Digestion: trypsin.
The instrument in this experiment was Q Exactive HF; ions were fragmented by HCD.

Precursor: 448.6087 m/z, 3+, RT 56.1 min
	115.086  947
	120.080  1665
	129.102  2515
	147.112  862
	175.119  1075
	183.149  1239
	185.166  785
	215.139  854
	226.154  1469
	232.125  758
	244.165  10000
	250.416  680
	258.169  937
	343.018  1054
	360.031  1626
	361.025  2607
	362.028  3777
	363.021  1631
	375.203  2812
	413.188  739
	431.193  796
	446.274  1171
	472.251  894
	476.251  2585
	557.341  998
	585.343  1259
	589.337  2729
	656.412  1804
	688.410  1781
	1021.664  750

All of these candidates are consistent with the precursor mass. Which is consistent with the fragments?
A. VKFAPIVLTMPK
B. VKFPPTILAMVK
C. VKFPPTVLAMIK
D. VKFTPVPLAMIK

Option A, VKFAPIVLTMPK. Count of matched b and y ions: 8 for A, 1 for B, 1 for C and 1 for D.

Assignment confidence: very high
Fragment annotation: 120.080 (Imm-F); 129.102 (y1-H2O); 147.112 (y1); 215.139 (internal LT); 226.154 (y2-H2O); 244.165 (y2); 375.203 (y3); 446.274 (b4); 476.251 (y4); 589.337 (y5); 656.412 (b6); 688.410 (y6)